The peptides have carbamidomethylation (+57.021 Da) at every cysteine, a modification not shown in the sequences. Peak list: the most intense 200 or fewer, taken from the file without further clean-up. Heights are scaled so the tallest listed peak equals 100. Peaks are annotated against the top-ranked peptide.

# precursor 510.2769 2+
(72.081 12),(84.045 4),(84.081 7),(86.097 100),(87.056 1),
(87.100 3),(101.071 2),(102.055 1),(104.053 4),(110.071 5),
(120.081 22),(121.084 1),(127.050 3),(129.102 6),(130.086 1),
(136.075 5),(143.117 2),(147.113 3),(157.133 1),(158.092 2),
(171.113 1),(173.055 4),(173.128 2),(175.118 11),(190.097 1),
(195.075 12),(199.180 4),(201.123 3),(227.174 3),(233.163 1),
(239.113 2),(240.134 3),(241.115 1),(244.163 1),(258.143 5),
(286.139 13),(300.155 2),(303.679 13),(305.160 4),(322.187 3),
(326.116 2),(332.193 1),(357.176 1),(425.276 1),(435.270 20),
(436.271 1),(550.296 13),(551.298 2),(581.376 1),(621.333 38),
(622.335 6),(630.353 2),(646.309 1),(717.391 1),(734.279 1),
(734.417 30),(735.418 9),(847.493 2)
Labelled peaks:
86.097 → imm. L/I
87.100 → imm. L/I iso1
120.081 → imm. F
121.084 → imm. F iso1
158.092 → y1-NH3
173.055 → b2
175.118 → y1
199.180 → int(IL-CO)
227.174 → int(IL)
258.143 → a3
286.139 → b3
300.155 → int(LAD)
305.160 → y2-NH3
322.187 → y2
435.270 → y3
436.271 → y3 iso1
550.296 → y4
551.298 → y4 iso1
621.333 → y5
622.335 → y5 iso1
717.391 → y6-NH3
734.417 → y6
735.418 → y6 iso1
847.493 → y7
Suggested sequence: GDILADLFR 0.90
Formula: C46H74N12O14; Monoisotopic mass: 1018.5447 Da; Mass error: -5.4 ppm; Share of listed intensity explained: 74%; Bonds covered: 7 of 8; Source protein: Dipeptidase PepV (pepV, A0AAX1K3M4); Location: 14-22; Species: Streptococcus mutans; Observed mass: 1018.539 Da

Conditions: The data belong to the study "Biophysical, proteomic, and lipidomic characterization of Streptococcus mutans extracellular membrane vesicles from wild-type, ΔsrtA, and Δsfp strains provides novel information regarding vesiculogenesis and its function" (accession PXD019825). The sample derives from Streptococcus mutans serotype C. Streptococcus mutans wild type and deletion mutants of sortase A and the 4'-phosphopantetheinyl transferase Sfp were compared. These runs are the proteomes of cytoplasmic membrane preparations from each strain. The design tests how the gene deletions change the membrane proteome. The sample: material: cytoplasmic membrane; medium: Terleckyj defined medium; genotype: wild type. Protease for the digest: trypsin. Note that the instrument was Q Exactive HF.